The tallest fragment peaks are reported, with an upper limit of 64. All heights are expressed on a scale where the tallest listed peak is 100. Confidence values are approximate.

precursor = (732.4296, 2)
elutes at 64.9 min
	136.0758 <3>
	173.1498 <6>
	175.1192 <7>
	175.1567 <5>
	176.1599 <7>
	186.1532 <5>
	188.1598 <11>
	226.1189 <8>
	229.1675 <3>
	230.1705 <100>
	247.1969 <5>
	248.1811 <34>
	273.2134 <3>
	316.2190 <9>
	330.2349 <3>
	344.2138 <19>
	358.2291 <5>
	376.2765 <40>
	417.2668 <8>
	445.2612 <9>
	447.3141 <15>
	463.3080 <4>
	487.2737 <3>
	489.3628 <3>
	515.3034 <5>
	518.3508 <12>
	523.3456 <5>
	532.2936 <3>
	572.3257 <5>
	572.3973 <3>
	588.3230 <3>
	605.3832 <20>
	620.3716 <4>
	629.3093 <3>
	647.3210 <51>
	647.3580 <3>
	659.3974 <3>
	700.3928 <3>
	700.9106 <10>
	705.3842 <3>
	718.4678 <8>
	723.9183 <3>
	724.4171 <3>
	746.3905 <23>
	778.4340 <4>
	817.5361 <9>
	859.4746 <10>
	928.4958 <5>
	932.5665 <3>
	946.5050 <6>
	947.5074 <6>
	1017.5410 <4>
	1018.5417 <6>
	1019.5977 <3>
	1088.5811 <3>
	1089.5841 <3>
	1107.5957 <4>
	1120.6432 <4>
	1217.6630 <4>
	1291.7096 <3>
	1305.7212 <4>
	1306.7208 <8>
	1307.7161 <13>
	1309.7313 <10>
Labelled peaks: 376.2765 (y1 +K[+229.1629]); 447.3141 (y2 +A); 518.3508 (y3 +A); 605.3832 (y4 +S); 718.4678 (y5 +I); 817.5361 (y6 +V); 932.5665 (y7 +D); 1019.5977 (y8 +S); 1120.6432 (y9 +T); 344.2138 (b1 +[+229.1629]-N); 445.2612 (b2 +T); 532.2936 (b3 +S); 647.3210 (b4 +D); 746.3905 (b5 +V); 859.4746 (b6 +I); 946.5050 (b7 +S); 1017.5410 (b8 +A); 1088.5811 (b9 +A); 629.3093 (b4-H2O); 928.4958 (b7-H2O); 316.2190 (a1); 417.2668 (a2); 723.9183 (precursor-NH3^2+); 230.1705 (whole tag); 724.4171 (precursor-NH3^2+ iso1); 947.5074 (b7 iso1); 1089.5841 (b9 iso1)
Sequences that fit:
#1 [+229.1629]-NTSDVISAAK[+229.1629]: 0.99
Mass error: +3.4 ppm; Explained intensity: 64%; Bonds covered: 9 of 9; Source protein: Catenin alpha-1 (Ctnna1, P26231); Protein positions: 738-747; Order not fixed by the main ion series: none

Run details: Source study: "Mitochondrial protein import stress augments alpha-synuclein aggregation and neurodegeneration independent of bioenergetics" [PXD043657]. The sample originates from Mus musculus. The sample: material: spinal cord, Triton X-100 insoluble fraction; extract: 0.5% Triton X-100 insoluble fraction. For digestion, trypsin was used. Measured on Orbitrap Fusion Lumos.